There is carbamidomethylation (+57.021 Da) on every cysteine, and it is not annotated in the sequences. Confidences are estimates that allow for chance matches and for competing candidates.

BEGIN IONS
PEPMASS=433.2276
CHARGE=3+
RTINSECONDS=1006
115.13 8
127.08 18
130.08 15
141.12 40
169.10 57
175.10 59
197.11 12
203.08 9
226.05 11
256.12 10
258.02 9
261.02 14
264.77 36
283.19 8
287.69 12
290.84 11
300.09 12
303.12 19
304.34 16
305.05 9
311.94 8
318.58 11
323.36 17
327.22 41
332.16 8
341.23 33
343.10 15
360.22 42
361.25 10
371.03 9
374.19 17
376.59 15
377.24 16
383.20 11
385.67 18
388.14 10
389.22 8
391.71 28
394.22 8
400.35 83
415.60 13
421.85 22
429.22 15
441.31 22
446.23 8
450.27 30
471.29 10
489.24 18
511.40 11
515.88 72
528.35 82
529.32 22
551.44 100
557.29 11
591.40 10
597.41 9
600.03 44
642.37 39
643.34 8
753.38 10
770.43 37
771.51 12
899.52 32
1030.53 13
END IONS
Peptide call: VPAMEQNPQKR
Conf.: 99%
Next best: nothing close
Modified residues: none; Chemical formula: C54H92N18O17S; Theoretical neutral mass: 1296.6609 Da; Matched intensity: 56%; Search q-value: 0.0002; Measured neutral mass: 1296.661 Da; Residues the ladder does not order: P8-Q9
Interpreted peaks:
mz,ion
169.10,a2
175.10,y1
197.11,b2
264.77,b5²⁺
303.12,y2
385.67,b7²⁺ or y6²⁺
400.35,y10³⁺
450.27,y7²⁺
489.24,b9-H2O²⁺
515.88,y8²⁺
528.35,y4
529.32,y4 13C
551.44,y9²⁺
600.03,y10²⁺
642.37,y5
643.34,y5 13C
753.38,y6-NH3 or b7-NH3
770.43,y6
771.51,y6 13C
899.52,y7
1030.53,y8

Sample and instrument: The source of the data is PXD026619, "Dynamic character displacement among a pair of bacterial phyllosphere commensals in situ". The study's record names Rhizobium sp. Leaf68 and Sphingomonas sp. Leaf257. Digestion enzyme: trypsin. The instrument was Orbitrap Fusion, and the fragmentation method was HCD. The fragment scans are low resolution (about ±0.5 m/z).